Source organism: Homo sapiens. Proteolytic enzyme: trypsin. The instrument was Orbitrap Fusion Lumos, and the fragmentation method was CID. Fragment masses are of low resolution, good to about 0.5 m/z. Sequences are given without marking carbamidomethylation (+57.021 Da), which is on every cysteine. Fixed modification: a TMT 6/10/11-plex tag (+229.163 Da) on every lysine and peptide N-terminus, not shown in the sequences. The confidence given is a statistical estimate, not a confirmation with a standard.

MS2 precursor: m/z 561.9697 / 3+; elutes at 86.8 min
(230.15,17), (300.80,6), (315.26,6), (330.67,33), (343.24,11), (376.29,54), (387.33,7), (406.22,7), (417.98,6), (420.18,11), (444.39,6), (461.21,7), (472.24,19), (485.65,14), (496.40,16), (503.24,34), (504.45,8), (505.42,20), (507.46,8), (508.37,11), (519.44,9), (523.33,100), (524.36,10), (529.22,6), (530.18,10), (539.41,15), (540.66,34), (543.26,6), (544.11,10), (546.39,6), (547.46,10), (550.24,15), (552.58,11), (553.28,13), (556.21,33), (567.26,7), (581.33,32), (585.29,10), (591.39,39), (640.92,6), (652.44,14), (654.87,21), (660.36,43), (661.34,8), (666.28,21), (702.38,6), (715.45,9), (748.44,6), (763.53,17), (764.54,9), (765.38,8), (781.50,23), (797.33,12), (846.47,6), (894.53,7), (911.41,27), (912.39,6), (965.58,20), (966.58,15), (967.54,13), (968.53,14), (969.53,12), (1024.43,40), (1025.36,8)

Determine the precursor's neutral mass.
Neutral mass = 3 × (m/z − 1.00728) = 1682.887 Da.

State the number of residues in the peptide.
Its length is 10 residues.

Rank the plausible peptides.
SADYMNLHFK (99%)

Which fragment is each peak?
330.67 y3++; 376.29 y1; 387.33 y4++; 444.39 y5++; 503.24 b3; 523.33 y2; 524.36 y2 isotope; 556.21 prec-H2O+++; 581.33 b8++; 591.39 y7++; 654.87 b9++; 660.36 y3; 661.34 y3 isotope; 666.28 b4; 797.33 b5; 911.41 b6; 912.39 b6 isotope; 1024.43 b7; 1025.36 b7 isotope

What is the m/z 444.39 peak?
Ion: y5++. m/z: 444.39. Corresponds to the last 5 residues (NLHFK), charge 2+.

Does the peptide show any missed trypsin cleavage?
No site was missed.